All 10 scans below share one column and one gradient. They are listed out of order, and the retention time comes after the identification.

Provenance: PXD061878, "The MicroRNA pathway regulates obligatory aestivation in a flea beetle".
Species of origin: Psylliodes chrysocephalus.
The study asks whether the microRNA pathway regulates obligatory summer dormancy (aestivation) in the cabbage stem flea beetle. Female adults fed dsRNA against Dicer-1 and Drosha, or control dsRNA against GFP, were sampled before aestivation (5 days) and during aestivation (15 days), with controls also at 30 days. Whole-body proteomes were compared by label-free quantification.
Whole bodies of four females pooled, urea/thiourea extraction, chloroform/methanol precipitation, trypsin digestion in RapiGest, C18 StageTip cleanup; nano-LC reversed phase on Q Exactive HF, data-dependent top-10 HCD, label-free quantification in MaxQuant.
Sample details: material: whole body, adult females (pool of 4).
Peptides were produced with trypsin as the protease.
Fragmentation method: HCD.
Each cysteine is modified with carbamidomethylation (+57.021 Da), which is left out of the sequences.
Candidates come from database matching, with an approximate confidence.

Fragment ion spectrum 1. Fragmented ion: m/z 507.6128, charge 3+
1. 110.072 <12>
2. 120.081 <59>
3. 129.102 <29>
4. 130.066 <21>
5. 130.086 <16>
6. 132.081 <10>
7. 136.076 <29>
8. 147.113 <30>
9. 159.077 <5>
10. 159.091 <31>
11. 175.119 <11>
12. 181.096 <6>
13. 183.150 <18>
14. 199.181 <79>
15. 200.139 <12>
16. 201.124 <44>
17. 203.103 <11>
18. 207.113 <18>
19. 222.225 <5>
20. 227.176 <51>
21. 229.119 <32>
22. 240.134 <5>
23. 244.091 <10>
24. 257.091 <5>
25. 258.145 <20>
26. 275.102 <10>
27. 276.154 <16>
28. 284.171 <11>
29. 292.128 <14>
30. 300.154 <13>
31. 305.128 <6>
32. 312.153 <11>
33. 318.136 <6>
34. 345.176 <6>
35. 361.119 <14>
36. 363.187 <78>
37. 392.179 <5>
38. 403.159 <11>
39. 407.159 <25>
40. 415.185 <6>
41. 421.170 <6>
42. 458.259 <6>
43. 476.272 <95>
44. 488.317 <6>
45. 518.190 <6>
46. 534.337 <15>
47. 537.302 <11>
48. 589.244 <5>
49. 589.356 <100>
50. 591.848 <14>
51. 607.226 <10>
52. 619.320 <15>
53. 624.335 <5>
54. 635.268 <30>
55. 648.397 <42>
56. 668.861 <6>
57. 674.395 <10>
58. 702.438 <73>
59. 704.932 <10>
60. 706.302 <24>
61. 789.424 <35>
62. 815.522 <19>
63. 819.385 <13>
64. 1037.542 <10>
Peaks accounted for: 129.102 is y1-H2O; 130.066 is y2-NH3++; 130.086 is y1-NH3; 136.076 is imm(Y); 147.113 is y1; 199.181 is int(LL-CO); 201.124 is a2; 227.176 is int(LL); 229.119 is b2; 244.091 is int(QD); 258.145 is y2-H2O; 276.154 is y2; 292.128 is int(YQ); 300.154 is int(DAL); 345.176 is y3-H2O; 363.187 is y3; 392.179 is b3; 403.159 is int(EYQ-H2O); 407.159 is int(YQD); 421.170 is int(EYQ); 458.259 is y4-H2O; 476.272 is y4; 589.356 is y5; 635.268 is b5; 702.438 is y6; 706.302 is b6; 815.522 is y7; 819.385 is b7
Putative IDs: {"VEYQDALLLLSEK": "99%"}
RT (min): 67.8

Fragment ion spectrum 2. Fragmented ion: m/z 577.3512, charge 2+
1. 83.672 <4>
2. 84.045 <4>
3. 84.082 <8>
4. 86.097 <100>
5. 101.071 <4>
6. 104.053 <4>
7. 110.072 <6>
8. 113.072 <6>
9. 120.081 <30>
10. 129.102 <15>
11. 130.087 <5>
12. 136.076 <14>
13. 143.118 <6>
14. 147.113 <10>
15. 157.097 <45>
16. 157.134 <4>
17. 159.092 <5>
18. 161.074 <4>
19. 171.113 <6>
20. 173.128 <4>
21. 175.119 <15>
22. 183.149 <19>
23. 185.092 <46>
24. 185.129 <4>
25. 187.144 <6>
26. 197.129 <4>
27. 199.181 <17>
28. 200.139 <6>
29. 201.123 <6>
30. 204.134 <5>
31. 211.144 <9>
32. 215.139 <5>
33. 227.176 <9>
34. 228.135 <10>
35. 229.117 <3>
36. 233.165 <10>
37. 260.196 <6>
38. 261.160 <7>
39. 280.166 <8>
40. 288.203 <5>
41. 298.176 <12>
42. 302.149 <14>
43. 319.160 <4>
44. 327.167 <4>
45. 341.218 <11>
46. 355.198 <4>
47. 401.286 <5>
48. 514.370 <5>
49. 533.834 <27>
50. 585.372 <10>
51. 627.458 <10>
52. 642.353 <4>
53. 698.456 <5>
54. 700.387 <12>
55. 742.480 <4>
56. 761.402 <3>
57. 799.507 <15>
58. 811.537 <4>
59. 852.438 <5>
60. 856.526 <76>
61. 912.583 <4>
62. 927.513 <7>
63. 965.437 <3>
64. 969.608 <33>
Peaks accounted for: 86.097 is imm(L/I); 143.118 is int(LG-CO); 157.097 is a2; 171.113 is int(LG); 175.119 is y1; 183.149 is int(PL-CO); 185.092 is b2; 199.181 is int(LL-CO); 201.123 is int(DL-CO); 211.144 is int(PL); 227.176 is int(LL); 228.135 is int(LGG); 229.117 is int(DL); 280.166 is b3-H2O; 288.203 is y2; 298.176 is b3; 355.198 is b4; 401.286 is y3; 514.370 is y4; 533.834 is y10++; 627.458 is y5; 742.480 is y6; 799.507 is y7; 856.526 is y8; 969.608 is y9
Putative IDs: {"SPLGGDLLILR": "99%"}
RT (min): 62.1

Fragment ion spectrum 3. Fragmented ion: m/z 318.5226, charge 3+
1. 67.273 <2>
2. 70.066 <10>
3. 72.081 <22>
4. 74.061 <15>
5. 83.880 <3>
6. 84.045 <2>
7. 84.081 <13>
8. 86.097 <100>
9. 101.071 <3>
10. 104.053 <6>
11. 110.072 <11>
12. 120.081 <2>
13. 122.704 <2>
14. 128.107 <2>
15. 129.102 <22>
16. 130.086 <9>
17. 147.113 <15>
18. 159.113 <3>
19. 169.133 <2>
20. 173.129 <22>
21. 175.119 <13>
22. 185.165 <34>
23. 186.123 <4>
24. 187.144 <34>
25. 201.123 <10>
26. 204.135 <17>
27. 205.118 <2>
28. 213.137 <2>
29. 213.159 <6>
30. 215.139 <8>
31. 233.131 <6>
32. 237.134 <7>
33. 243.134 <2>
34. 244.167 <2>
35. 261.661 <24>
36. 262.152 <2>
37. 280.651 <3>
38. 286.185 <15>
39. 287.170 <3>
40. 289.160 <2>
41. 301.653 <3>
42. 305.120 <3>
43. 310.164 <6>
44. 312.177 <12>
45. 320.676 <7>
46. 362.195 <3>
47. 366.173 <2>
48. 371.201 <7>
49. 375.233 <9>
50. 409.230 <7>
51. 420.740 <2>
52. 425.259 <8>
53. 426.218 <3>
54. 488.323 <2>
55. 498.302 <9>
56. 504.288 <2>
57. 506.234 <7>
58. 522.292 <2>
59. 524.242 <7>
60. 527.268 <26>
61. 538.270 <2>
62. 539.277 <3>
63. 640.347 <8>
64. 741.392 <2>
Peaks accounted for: 72.081 is imm(V); 74.061 is imm(T); 86.097 is imm(L/I); 110.072 is imm(H); 173.129 is int(VT-CO); 175.119 is y1; 185.165 is a2; 187.144 is int(TL-CO); 201.123 is int(VT); 213.159 is b2; 215.139 is int(TL); 312.177 is y2; 320.676 is y5++; 362.195 is y6-H2O++; 371.201 is y6++; 420.740 is y7++; 426.218 is y3; 527.268 is y4; 640.347 is y5; 741.392 is y6
Putative IDs: {"LVTLTNHR": "99%"}
RT (min): 16.6

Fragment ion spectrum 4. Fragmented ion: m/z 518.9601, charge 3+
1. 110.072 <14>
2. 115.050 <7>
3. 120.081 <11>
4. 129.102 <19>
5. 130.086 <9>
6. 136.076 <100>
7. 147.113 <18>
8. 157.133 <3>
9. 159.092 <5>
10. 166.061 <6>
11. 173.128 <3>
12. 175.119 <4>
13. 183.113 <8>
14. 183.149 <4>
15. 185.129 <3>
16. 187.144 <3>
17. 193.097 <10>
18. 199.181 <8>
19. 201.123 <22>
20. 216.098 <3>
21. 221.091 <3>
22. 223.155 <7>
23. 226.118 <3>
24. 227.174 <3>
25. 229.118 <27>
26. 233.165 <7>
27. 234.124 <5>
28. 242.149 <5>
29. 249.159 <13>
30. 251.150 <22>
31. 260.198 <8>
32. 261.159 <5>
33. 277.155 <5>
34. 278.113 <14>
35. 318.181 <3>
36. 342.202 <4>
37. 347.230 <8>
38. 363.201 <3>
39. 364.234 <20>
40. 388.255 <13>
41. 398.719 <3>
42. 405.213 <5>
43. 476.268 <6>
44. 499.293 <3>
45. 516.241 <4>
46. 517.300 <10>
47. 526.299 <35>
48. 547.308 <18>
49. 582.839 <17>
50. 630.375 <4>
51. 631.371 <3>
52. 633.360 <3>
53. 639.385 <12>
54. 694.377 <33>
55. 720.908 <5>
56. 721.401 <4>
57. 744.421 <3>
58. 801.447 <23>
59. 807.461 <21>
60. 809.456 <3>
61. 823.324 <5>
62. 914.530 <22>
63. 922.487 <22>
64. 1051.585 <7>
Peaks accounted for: 110.072 is imm(H); 115.050 is b2; 129.102 is y1-H2O; 130.086 is y1-NH3; 136.076 is imm(Y); 147.113 is y1; 157.133 is int(AL-CO); 185.129 is int(AL); 193.097 is int(GY-CO); 199.181 is int(II-CO); 221.091 is int(GY); 223.155 is int(IH-CO); 227.174 is int(II); 242.149 is int(GAL); 249.159 is int(YI-CO); 251.150 is int(IH); 260.198 is y2; 277.155 is int(YI); 278.113 is b3; 364.234 is int(IIH); 388.255 is y4; 499.293 is y5-H2O; 517.300 is y5; 526.299 is y10++; 582.839 is y11++; 630.375 is y6; 639.385 is y12++; 720.908 is y13++; 744.421 is y7; 801.447 is y8; 914.530 is y9; 1051.585 is y10
Putative IDs: {"GGYIIHIGNLEGALK": "99%"}
RT (min): 49.3

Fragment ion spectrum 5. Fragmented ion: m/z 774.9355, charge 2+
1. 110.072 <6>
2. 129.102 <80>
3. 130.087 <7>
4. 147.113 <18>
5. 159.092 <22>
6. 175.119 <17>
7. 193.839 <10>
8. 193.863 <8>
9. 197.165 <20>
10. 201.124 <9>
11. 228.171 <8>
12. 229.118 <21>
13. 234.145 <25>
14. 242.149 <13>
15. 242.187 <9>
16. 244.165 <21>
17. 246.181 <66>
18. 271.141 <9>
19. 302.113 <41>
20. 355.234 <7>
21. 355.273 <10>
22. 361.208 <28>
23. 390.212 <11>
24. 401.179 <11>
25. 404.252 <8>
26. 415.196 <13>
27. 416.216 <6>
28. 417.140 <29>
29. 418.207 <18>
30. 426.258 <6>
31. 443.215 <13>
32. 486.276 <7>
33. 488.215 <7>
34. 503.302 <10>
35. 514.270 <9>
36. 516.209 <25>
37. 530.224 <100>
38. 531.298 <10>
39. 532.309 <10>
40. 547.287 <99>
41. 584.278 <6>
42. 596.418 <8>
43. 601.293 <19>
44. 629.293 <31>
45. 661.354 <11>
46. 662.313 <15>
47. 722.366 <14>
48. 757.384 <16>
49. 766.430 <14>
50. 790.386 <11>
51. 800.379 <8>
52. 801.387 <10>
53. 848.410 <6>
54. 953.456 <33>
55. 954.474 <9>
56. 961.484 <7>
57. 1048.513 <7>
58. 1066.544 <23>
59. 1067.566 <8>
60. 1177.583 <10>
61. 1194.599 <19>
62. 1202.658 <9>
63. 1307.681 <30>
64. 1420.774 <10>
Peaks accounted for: 129.102 is y1-H2O; 130.087 is y1-NH3; 147.113 is y1; 234.145 is y2; 242.187 is b2; 355.234 is int(IIQ); 355.273 is b3; 404.252 is y4; 532.309 is y5; 596.418 is b5; 661.354 is y6; 766.430 is prec-NH3++; 790.386 is y7; 953.456 is y8; 1048.513 is y9-H2O; 1066.544 is y9; 1177.583 is y10-NH3; 1194.599 is y10; 1202.658 is b10; 1307.681 is y11; 1420.774 is y12
Putative IDs: {"KIIQLYEEQGISK": "99%"}
RT (min): 29.8

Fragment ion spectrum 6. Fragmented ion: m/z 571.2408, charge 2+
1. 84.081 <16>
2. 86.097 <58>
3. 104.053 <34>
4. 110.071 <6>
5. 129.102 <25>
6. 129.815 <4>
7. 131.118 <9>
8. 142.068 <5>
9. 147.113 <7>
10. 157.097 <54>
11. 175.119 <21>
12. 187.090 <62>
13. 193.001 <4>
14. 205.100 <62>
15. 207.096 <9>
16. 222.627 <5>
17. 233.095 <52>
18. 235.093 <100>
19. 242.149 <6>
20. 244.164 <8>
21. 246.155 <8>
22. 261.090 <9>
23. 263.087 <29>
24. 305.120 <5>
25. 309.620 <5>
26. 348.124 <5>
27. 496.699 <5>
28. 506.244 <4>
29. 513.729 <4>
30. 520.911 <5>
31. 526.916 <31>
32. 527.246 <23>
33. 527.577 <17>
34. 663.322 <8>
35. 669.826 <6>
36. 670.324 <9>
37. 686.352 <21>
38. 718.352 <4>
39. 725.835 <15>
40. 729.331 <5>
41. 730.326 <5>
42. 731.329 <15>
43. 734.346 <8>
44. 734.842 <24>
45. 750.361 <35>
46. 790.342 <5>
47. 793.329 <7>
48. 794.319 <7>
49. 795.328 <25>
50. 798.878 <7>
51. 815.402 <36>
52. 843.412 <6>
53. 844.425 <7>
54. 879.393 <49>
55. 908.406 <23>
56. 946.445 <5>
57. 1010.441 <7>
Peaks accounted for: 104.053 is imm(M); 175.119 is y1; 235.093 is a2; 246.155 is y2; 263.087 is b2; 348.124 is int(MES); 663.322 is y6; 686.352 is y7-CH4SO; 750.361 is y7; 815.402 is y8-CH4SO; 879.393 is y8; 1010.441 is y9
Putative IDs: {"MMESGM[Oxidation]NVAR": "90%"}
RT (min): 15.8

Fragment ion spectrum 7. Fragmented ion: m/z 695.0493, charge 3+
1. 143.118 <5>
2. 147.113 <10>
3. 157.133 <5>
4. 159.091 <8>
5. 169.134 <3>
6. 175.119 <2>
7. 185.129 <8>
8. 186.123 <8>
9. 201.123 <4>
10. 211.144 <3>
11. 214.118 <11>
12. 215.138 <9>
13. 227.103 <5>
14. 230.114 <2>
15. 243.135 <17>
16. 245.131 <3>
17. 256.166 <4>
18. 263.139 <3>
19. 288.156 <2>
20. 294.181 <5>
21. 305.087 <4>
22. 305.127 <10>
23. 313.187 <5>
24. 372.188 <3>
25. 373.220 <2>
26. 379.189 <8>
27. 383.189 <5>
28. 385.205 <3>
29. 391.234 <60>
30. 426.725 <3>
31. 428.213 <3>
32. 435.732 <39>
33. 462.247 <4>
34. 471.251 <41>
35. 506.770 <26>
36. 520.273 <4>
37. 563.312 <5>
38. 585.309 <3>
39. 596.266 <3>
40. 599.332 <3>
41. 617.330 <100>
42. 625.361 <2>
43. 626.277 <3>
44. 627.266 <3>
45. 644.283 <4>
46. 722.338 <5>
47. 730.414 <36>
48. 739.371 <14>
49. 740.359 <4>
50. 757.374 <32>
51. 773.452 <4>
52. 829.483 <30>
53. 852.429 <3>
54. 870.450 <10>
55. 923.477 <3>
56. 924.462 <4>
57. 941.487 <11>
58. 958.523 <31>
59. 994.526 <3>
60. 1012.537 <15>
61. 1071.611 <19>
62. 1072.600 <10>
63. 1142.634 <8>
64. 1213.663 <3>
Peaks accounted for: 147.113 is y1; 157.133 is int(IA-CO); 185.129 is int(IA); 211.144 is int(IP); 215.138 is int(TI); 227.103 is int(PE); 230.114 is a2; 243.135 is int(LE); 245.131 is int(PF); 256.166 is int(IAA); 294.181 is y2; 373.220 is y3-H2O; 385.205 is int(AALE); 391.234 is y3; 428.213 is b4; 471.251 is y8-NH3++; 520.273 is y4; 563.312 is y10-NH3++; 617.330 is y5; 626.277 is b6-H2O; 627.266 is b6-NH3; 644.283 is b6; 730.414 is y6; 739.371 is b7-H2O; 757.374 is b7; 829.483 is y7; 870.450 is b8; 923.477 is b9-H2O; 924.462 is b9-NH3; 941.487 is b9; 958.523 is y8; 994.526 is b10-H2O; 1012.537 is b10; 1071.611 is y9; 1142.634 is y10; 1213.663 is y11
Putative IDs: {"QEGIDTIIAALEVIPEPFK": "99%"}
RT (min): 92.4

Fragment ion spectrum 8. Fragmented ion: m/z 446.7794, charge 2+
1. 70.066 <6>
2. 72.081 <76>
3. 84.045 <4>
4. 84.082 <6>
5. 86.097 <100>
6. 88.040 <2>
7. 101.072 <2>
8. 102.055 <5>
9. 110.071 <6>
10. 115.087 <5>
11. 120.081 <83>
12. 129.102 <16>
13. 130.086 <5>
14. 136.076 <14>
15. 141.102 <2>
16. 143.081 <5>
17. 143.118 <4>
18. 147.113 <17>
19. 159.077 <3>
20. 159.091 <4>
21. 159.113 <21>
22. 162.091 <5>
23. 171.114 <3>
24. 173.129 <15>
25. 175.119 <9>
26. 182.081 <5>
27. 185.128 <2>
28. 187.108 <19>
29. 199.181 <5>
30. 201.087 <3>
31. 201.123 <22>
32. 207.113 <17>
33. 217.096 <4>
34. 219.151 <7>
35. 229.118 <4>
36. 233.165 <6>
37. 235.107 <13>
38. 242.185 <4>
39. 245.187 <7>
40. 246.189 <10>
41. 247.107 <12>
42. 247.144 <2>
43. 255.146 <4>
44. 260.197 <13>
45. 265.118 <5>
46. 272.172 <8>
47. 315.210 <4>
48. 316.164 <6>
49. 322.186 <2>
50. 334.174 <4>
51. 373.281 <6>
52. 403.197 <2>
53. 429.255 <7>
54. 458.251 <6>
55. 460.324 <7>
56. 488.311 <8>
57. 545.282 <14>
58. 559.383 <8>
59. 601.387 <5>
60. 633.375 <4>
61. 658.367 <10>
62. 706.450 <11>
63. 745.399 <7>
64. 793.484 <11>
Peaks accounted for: 72.081 is imm(V); 84.082 is imm(K-NH3); 86.097 is imm(L/I); 120.081 is imm(F); 129.102 is y1-H2O; 130.086 is y1-NH3; 147.113 is y1; 159.113 is a2; 173.129 is int(SI-CO); 187.108 is b2; 201.123 is int(SI); 219.151 is int(FV-CO); 242.185 is y2-H2O; 247.144 is int(FV); 260.197 is y2; 316.164 is b3-H2O; 334.174 is b3; 373.281 is y3; 559.383 is y5; 706.450 is y6; 793.484 is y7
Putative IDs: {"VSFVSILK": "98%"}
Likely also present: FSISWPR (2+), giving 175.119 is y1; 235.107 is b2; 272.172 is y2; 458.251 is y3; 545.282 is y4; 658.367 is y5; 745.399 is y6
RT (min): 48.3

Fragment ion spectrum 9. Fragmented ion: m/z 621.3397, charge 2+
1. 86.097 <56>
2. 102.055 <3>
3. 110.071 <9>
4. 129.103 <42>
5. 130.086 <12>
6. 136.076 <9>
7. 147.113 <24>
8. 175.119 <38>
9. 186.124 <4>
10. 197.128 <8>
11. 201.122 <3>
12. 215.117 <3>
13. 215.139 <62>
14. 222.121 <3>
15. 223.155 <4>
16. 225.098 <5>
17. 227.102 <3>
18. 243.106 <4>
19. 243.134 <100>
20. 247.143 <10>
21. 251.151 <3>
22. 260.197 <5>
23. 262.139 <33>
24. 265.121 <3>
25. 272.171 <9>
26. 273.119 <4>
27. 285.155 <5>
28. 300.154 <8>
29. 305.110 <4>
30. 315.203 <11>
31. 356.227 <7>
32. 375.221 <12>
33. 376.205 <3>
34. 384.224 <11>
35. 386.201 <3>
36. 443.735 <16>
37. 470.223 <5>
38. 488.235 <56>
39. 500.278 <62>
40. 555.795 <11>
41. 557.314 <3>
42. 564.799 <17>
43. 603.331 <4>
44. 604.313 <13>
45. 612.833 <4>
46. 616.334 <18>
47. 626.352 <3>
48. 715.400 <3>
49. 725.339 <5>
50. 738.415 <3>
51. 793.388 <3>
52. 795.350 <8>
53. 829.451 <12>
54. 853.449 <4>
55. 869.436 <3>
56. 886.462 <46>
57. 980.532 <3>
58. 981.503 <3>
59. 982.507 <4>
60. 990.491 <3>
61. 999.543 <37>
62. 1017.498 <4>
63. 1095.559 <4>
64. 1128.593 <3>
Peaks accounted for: 86.097 is imm(L/I); 102.055 is imm(E); 129.103 is y1-H2O; 130.086 is y1-NH3; 147.113 is y1; 215.139 is a2; 227.102 is int(PE); 243.134 is b2; 262.139 is y2; 285.155 is int(IGN); 300.154 is y5-NH3++; 384.224 is int(IGNV); 443.735 is y8++; 470.223 is y4-H2O; 488.235 is y4; 500.278 is y9++; 555.795 is y10-H2O++; 564.799 is y10++; 612.833 is prec-NH3++; 616.334 is y5; 626.352 is b6; 715.400 is y6; 829.451 is y7; 869.436 is y8-NH3; 886.462 is y8; 980.532 is b9; 999.543 is y9; 1095.559 is b10; 1128.593 is y10
Putative IDs: {"LEIGNVKPEDK": "99%"}
RT (min): 20.7

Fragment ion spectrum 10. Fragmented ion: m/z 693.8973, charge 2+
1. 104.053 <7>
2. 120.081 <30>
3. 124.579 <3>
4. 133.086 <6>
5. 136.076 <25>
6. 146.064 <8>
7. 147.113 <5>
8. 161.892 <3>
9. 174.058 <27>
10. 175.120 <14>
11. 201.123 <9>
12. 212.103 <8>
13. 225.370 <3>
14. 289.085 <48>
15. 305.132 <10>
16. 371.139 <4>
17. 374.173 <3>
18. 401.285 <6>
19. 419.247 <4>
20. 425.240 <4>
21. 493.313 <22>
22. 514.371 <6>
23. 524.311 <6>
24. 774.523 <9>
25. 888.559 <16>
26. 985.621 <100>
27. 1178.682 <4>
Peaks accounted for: 104.053 is imm(M); 120.081 is imm(F); 146.064 is a1; 174.058 is b1; 175.120 is y1; 212.103 is int(PN); 289.085 is b2; 374.173 is a3; 401.285 is y3; 493.313 is y8++; 514.371 is y4; 774.523 is y6; 888.559 is y7; 985.621 is y8
Putative IDs: {"[Acetyl]-MDLPNFLLLLR": "99%"}
RT (min): 96.5